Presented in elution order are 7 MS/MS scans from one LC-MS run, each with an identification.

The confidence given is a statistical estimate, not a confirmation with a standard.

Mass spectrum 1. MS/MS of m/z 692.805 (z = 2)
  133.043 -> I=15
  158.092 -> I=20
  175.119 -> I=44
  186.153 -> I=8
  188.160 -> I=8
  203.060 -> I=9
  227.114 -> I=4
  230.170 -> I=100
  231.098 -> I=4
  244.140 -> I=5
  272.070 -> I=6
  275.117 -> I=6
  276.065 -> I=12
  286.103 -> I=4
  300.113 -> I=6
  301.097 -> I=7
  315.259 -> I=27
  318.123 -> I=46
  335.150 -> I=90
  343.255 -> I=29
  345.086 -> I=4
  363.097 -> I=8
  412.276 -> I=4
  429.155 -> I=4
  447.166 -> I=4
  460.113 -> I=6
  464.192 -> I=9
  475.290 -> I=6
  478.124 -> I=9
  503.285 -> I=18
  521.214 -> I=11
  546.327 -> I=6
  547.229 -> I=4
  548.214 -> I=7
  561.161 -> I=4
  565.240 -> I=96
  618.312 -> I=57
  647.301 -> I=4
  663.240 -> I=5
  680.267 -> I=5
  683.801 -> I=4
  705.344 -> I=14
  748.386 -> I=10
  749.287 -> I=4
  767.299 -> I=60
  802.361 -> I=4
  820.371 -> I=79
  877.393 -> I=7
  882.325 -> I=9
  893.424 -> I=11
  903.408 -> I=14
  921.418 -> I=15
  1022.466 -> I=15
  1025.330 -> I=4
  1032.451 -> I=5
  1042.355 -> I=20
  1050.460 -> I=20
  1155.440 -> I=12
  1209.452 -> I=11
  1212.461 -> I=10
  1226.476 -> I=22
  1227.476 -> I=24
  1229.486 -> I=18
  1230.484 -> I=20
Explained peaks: cleaved tag (230.170); y4 (565.240); y2 (335.150); b5 (820.371); y6 (767.299); b3 (618.312); y2-17 (318.123); y1 (175.119); b1 (343.255); a1 (315.259); y1-17 (158.092); b7 (1050.460); y8 (1042.355); b2 (503.285); b6 (921.418); imm C(cam) (133.043); a7 (1022.466); b6-18 (903.408); b4 (705.344); int. C(+57.02)D (276.065); a6 (893.424); int. C(+57.02)DSD (478.124); y7 (882.325); y3 (464.192); int. C(+57.02)DS (363.097); y4-17 (548.214); a2 (475.290); y5-17 (663.240); y5 (680.267); b7-18 (1032.451); p-18^2 (683.801); y6-18 (749.287); b5-18 (802.361); int. C(+57.02)DS-18 (345.086); y3-17 (447.166); y4-18 (547.229); int. TE (231.098); y8-17 (1025.330)
Assignment: (+229.16)-LC(+57.02)DSDTEC(+57.02)R - very high
Modifications: a TMT 6/10/11-plex tag on the N-terminus, carbamidomethylation on C2 and carbamidomethylation on C8
Cleavages seen: 8 of 8
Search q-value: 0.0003

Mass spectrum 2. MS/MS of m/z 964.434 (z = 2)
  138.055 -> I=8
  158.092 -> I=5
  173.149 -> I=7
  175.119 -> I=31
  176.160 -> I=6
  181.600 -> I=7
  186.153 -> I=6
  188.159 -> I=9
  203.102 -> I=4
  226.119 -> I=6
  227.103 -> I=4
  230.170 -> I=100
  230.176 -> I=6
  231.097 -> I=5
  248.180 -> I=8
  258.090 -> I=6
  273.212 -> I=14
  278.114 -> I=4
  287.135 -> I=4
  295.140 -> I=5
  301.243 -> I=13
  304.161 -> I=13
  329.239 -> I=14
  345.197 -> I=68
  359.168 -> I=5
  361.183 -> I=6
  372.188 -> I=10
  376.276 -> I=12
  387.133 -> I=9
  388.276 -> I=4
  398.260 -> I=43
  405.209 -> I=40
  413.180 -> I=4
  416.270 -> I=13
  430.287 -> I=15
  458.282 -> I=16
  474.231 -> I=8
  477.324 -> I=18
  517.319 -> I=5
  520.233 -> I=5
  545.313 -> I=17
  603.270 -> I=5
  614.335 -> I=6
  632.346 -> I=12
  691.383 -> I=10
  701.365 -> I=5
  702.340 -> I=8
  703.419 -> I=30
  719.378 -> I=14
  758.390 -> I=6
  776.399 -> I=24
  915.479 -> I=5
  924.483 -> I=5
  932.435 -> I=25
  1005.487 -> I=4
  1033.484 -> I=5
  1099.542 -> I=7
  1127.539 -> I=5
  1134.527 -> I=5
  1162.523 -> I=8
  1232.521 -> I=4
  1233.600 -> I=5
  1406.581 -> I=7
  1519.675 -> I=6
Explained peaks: cleaved tag (230.170); b1 (345.197); y3 (405.209); y1 (175.119); p-64^2 (932.435); b6 (776.399); b3 (545.313); b2 (458.282); a2 (430.287); b5 (719.378); y2 (304.161); b4 (632.346); a5 (691.383); int. PC(+57.02)E (387.133); y6-64 (702.340); b9 (1162.523); y13-64 (1406.581); b4-18 (614.335); y14-64 (1519.675); b6-18 (758.390); b5-18 (701.365); y1-17 (158.092); y5-64 (603.270); y4 (520.233); a3 (517.319); a9 (1134.527); b8 (1033.484); a8 (1005.487); y2-17 (287.135); y11-64 (1232.521)
Assignment: (+229.16)-DISSSGPC(+57.02)EVM(+15.99)DTER - very high
Modifications: a TMT 6/10/11-plex tag on the N-terminus, carbamidomethylation on C8 and oxidation on M11
Cleavages seen: 12 of 14
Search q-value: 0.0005

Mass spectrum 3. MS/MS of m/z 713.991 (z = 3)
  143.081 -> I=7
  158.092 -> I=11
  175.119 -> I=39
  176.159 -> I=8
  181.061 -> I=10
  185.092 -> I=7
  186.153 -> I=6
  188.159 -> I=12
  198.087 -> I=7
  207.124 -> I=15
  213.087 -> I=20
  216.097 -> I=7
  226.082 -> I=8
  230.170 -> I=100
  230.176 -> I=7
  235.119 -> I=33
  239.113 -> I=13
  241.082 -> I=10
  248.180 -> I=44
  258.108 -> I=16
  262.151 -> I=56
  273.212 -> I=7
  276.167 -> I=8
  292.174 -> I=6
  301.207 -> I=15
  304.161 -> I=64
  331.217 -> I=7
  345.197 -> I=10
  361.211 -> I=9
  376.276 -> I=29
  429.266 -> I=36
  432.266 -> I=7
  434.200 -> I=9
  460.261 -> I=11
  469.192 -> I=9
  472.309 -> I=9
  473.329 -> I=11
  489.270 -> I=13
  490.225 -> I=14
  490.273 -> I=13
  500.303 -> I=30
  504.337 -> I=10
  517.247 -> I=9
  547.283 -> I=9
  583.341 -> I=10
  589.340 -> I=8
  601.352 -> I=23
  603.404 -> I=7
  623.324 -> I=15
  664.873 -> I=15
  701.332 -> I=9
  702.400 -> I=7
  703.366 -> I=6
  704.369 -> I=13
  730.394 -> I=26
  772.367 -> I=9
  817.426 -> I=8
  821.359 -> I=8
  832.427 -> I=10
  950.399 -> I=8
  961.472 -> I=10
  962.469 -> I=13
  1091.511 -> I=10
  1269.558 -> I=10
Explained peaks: cleaved tag (230.170); y2 (262.151); y1 (175.119); b2 (429.266); b3 (500.303); b5 (730.394); b4 (601.352); b1 (301.207); y1-17 (158.092); b4-18 (583.341); y4 (434.200); y5 (547.283); a3 (472.309); y8 (950.399); b6 (817.426); y7 (821.359); a5 (702.400); a1 (273.212)
Assignment: (+229.16)-AQATESQNMENC(+57.02)LGDSR - very high
Modifications: a TMT 6/10/11-plex tag on the N-terminus and carbamidomethylation on C12
Cleavages seen: 12 of 16
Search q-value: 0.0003

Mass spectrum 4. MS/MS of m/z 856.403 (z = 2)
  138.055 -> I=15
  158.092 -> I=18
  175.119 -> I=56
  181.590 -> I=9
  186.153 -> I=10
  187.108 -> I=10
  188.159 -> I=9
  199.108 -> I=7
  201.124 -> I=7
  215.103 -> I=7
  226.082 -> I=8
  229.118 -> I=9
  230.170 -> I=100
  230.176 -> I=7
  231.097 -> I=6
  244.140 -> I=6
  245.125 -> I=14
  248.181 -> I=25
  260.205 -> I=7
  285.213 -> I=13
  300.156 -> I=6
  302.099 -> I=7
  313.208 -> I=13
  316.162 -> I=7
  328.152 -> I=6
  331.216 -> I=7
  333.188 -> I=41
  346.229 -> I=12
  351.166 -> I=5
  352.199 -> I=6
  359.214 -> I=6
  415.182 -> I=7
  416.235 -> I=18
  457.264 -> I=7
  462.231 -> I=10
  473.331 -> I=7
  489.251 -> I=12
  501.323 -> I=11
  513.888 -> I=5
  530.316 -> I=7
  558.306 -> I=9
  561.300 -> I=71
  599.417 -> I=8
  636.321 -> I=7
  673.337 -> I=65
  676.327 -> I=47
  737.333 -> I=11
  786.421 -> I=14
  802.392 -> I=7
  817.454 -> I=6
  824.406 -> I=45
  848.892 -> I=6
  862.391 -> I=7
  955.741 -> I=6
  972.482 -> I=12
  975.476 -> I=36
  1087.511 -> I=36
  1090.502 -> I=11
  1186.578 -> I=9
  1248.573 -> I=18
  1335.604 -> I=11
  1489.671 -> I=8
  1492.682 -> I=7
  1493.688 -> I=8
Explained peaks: cleaved tag (230.170); y5 (561.300); b5-64 (673.337); y1 (175.119); y6 (676.327); p-64^2 (824.406); y3 (333.188); y9 (975.476); b9-64 (1087.511); y12 (1248.573); y1-17 (158.092); y2-17 (245.125); b6-64 (786.421); b8-64 (972.482); y13 (1335.604); b5 (737.333); y10 (1090.502); y4 (462.231); b10-64 (1186.578); b4-64 (558.306); b3-64 (457.264); int. ADD (302.099); int. DLAD (415.182); y8 (862.391); y3-17 (316.162); int. DLA (300.156); y2-18 (244.140)
Assignment: (+229.16)-M(+15.99)SGTDLADDVEASR - very high
Modifications: a TMT 6/10/11-plex tag on the N-terminus and oxidation on M1
Cleavages seen: 10 of 13
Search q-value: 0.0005

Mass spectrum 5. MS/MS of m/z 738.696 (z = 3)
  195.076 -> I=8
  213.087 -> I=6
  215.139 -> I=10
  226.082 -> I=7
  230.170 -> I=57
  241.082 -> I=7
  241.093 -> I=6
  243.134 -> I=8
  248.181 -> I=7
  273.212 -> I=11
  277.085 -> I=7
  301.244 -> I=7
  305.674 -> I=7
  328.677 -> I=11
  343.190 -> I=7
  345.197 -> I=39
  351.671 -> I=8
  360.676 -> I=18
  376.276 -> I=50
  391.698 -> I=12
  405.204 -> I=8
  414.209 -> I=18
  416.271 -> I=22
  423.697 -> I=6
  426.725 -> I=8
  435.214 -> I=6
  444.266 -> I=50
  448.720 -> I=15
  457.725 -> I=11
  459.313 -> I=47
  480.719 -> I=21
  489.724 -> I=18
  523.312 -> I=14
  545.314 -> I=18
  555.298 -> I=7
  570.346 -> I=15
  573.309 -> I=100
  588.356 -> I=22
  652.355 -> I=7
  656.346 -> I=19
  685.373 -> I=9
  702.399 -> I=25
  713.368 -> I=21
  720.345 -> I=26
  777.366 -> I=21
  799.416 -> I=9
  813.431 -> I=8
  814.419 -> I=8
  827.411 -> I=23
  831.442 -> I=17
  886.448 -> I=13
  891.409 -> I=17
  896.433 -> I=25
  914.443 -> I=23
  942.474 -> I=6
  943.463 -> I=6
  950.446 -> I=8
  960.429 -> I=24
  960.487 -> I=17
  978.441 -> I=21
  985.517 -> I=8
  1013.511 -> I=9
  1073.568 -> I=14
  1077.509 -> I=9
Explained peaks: b3 (573.309); cleaved tag (230.170); b2 (444.266); y1 (376.276); y2-64 (459.313); b1 (345.197); b4 (720.345); y4-64 (702.399); b7-18 (960.429); b6-64 (827.411); b7-64 (914.443); y3-64 (588.356); a2 (416.271); b7 (978.441); b5 (777.366); b5-64 (713.368); b4-64 (656.346); a3 (545.314); b6 (891.409); y5-64 (831.442); y6-64 (960.487); y2 (523.312); y7-64 (1073.568); b8 (1077.509); b8-64 (1013.511); a7 (950.446); y3 (652.355); b3-18 (555.298)
Assignment: (+229.16)-DVEM(+15.99)GNSVIEENEM(+15.99)K(+229.16) - very high
Modifications: a TMT 6/10/11-plex tag on the N-terminus, oxidation on M4, oxidation on M14 and a TMT 6/10/11-plex tag on K15
Cleavages seen: 11 of 14
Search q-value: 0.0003

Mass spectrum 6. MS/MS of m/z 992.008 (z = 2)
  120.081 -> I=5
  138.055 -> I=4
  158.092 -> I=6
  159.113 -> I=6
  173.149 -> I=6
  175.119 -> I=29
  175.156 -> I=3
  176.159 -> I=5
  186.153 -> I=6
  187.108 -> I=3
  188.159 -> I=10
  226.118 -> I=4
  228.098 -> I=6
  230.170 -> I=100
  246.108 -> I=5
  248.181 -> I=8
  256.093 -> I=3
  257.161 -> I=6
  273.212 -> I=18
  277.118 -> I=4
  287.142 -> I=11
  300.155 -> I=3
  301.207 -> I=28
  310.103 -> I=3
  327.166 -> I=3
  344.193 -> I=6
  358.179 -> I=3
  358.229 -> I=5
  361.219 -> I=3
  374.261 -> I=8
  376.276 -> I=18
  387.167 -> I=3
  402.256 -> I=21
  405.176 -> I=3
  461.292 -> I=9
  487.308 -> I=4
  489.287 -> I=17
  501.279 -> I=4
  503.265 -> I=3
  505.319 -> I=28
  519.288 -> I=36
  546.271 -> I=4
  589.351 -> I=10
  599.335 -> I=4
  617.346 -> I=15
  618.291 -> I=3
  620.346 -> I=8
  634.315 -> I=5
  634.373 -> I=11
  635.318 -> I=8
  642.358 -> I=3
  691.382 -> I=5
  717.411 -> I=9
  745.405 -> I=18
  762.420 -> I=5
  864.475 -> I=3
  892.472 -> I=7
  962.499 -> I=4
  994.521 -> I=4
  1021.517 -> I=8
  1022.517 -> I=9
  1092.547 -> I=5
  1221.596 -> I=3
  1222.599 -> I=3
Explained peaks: cleaved tag (230.170); b1 (301.207); y2 (505.319); b2 (402.256); a1 (273.212); y1 (376.276); b5 (745.405); b3 (489.287); b4 (617.346); a4 (589.351); a3 (461.292); b7 M+1 (1022.517); a5 (717.411); a2 (374.261); y3 (620.346); b7 (1021.517); b6 (892.472); y5 (762.420); y4 (691.382); imm F (120.081); b8 (1092.547); y7 (962.499); y8^2 (546.271); y2-18 (487.308); b4-18 (599.335); b9 M+1 (1222.599); int. QFE-18 (387.167); a6 (864.475); int. QFE (405.176); b9 (1221.596)
Assignment: (+229.16)-ATSQQFEAEAADEK(+229.16) - very high
Modifications: a TMT 6/10/11-plex tag on the N-terminus and a TMT 6/10/11-plex tag on K14
Cleavages seen: 13 of 13
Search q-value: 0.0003

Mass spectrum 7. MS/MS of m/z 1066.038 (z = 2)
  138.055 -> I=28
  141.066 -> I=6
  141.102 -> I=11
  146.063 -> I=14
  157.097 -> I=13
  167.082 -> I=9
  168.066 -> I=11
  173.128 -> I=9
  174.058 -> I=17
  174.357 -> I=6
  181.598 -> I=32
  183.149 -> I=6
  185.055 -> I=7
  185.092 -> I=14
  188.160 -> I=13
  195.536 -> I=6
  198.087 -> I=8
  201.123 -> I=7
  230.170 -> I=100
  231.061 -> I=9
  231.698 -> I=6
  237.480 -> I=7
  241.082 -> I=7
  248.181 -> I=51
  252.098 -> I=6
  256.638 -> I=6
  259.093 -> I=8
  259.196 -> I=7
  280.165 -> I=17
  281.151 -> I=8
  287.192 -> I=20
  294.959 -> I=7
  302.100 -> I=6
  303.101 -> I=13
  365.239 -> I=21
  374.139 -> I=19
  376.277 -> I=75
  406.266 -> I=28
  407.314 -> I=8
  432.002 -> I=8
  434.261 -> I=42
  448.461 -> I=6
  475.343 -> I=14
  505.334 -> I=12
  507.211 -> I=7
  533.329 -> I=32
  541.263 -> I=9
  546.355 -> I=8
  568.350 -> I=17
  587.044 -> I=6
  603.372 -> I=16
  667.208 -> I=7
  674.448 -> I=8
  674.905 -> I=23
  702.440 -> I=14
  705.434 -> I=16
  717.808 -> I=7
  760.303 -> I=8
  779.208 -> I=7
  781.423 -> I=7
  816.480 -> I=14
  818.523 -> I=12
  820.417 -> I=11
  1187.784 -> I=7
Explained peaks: cleaved tag (230.170); y1 (376.277); b3 (374.139); b1 (174.058); y4 (705.434); y2 (475.343); a1 (146.063); b2 (303.101); y5 (818.523)
Assignment: (+42.01)-MEAPAPSLTEEDLTEVK(+229.16) - high
Modifications: acetylation on the N-terminus and a TMT 6/10/11-plex tag on K17
Cleavages seen: 7 of 16
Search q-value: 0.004

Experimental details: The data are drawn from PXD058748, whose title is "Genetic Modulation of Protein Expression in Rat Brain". Sampled organism(s): Rattus norvegicus. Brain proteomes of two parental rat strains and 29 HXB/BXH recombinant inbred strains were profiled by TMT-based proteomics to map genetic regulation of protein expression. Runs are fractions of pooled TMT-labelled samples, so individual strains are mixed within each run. Recorded for this sample: material: whole brain. Proteins were cut into peptides with trypsin. MS2 spectra: HCD, acquired on Orbitrap Fusion.